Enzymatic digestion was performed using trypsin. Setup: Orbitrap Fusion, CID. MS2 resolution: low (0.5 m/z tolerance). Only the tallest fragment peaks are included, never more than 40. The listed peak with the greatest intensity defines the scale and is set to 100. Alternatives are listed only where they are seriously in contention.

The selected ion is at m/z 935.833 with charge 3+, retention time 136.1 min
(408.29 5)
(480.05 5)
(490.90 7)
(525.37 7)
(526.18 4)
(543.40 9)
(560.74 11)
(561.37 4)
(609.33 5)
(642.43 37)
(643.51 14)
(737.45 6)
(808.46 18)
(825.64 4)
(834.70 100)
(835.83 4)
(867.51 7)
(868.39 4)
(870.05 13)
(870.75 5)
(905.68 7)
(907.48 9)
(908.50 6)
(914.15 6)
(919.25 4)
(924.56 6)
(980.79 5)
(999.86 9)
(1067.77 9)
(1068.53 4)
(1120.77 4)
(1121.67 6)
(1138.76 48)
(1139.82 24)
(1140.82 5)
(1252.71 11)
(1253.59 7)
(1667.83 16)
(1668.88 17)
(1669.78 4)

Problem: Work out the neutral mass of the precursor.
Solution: 2804.477 Da, the result of (m/z minus 1.00728) times 3.

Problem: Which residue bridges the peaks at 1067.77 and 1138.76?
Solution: The step is 70.99; alanine (A) has residue mass 71.04 and matches it.

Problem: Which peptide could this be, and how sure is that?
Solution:
- [TMT6plex]-TVIVPQLSAPGM[Oxidation]NPTFVAQETGFR [high, 99%]

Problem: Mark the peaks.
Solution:
y15^2+: 834.70
b9: 1138.76
b4: 642.43
b9 iso1: 1139.82
y7: 808.46
y15 iso1: 1668.88
y15: 1667.83
b4 iso1: 643.51
y16^2+: 870.05
y11: 1252.71
b17^2+: 999.86
y8: 907.48
b8: 1067.77
b3: 543.40
y11 iso1: 1253.59
b3-H2O: 525.37
b7^2+: 490.90
b9-NH3: 1121.67
y6: 737.45
y8 iso1: 908.50
y5: 609.33
b7: 980.79
y15-H2O^2+: 825.64
b9-H2O: 1120.77

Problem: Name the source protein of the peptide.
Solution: Mercury methyltransferase HgcAB (PAPYR_7512, A0ABQ8UI74), residues 129 to 152.

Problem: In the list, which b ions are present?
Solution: b3, b4, b7, b8, b9 and b17.

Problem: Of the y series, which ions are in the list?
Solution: y5, y6, y7, y8, y11, y15 and y16.

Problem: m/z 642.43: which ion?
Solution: At m/z 642.43 the ion is b4, which denotes the first 4 residues (TVIV), charge 1+.